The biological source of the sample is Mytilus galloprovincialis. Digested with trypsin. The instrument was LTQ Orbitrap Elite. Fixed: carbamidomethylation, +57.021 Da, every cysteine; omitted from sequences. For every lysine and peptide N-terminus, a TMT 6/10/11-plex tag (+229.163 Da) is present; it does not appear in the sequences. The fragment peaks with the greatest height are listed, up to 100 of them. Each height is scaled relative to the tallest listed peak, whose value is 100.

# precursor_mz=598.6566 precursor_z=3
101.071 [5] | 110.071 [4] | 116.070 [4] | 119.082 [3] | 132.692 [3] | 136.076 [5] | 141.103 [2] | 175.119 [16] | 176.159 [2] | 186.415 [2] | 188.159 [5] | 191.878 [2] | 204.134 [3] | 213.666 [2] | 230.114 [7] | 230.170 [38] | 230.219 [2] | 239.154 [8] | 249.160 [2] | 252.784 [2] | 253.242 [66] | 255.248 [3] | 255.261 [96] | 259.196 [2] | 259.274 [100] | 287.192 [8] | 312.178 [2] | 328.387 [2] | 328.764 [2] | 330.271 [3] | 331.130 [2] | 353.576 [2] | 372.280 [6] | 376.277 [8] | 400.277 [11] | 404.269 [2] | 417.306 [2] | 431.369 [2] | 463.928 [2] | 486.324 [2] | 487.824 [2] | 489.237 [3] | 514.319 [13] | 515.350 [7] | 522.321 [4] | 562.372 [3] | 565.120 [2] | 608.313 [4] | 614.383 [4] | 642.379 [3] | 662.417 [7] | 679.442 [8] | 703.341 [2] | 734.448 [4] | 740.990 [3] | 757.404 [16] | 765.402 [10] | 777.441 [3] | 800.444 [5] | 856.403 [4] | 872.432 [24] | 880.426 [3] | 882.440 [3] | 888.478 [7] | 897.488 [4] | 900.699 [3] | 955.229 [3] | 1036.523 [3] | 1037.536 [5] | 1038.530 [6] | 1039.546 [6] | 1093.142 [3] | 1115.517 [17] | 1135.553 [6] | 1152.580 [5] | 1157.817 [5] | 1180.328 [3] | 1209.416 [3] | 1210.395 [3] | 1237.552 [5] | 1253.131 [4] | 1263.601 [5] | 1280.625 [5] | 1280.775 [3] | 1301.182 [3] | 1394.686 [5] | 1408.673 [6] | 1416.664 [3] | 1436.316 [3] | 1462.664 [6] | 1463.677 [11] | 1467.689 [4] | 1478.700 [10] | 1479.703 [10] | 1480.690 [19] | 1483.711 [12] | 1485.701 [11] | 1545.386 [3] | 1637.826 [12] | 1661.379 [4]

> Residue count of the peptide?
It has 11 residues.

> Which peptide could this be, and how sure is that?
GLNQDDQDFKR (confidence 99%)

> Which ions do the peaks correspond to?
cleaved tag 230.170, b6 872.432, b8 1115.517, b5 757.404, y1 175.119, b3 514.319, b2 400.277, y3 679.442, b1 287.192, y3-NH3 662.417, y2-NH3 515.350, a2 372.280, y7-NH3 1135.553, y7 1152.580, y9 1394.686, imm(Q) 101.071, a4 614.383, b4 642.379, y4-NH3 777.441, a3 486.324, a1 259.196

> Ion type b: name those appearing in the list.
b1, b2, b3, b4, b5, b6 and b8.

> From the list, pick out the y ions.
y1, y3, y7 and y9.

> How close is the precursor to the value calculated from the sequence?
Theory gives m/z 598.6564; the error is then +0.3 ppm.